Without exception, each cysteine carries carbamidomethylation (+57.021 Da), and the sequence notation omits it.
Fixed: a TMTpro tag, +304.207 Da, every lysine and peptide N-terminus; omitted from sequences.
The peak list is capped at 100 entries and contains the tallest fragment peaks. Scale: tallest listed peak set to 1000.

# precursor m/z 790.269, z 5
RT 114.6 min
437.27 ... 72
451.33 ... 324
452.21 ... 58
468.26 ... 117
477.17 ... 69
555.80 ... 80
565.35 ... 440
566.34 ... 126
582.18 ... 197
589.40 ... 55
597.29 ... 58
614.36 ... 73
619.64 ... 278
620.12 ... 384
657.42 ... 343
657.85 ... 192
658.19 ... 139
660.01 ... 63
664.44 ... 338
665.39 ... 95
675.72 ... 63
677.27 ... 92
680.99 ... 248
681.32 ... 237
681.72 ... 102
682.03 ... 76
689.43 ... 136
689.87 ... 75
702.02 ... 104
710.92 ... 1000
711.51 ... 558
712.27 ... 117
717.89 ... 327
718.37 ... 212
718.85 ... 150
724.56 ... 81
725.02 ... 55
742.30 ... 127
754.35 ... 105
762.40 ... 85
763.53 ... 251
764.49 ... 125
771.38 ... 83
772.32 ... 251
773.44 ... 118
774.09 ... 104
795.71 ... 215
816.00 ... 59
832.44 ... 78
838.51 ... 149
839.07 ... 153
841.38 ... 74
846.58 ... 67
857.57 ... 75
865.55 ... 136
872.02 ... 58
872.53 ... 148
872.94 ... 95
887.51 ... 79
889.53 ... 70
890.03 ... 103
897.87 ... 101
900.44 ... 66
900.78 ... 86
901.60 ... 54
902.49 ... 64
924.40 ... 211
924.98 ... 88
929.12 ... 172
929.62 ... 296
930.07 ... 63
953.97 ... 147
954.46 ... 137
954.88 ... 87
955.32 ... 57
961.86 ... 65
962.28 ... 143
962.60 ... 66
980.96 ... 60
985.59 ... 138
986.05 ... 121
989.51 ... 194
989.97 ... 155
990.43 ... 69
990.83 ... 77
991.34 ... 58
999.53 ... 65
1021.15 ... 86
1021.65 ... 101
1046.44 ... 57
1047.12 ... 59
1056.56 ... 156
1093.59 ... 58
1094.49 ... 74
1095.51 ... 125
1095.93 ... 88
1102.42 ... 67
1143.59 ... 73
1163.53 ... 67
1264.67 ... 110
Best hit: VIQANASKPLLIIAEDVEGEALSTLVVNK - confident
Mods: only the fixed ones
Theoretical neutral mass: 3946.3176 Da
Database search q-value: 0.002
Source protein: Chaperonin GroEL (groEL, A0A291QDT9)
Protein's organism: Streptomyces formicae
Measured neutral mass: 3946.309 Da
Stretches of unproven order: V1-K8, P9-L11, D16-E18, G19-L25
Explained peaks:
451.33,y1
452.21,y1 isotope
565.35,y2
566.34,y2 isotope
664.44,y3
665.39,y3 isotope
710.92,b8²⁺
717.89,y11²⁺
763.53,y4
764.49,y4 isotope
872.53,b11²⁺
889.53,y14²⁺
929.12,b12²⁺
953.97,y15²⁺
989.51,y16²⁺
1021.15,b14²⁺

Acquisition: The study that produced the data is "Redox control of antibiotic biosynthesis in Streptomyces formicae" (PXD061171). This sample is of Streptomyces formicae origin. The sample: material: whole-cell biomass; medium: SFM agar; time: 5 days growth. Digestion of the proteins employed trypsin. How were the spectra acquired? On Orbitrap Eclipse, using CID. MS2 resolution: low (0.5 m/z tolerance).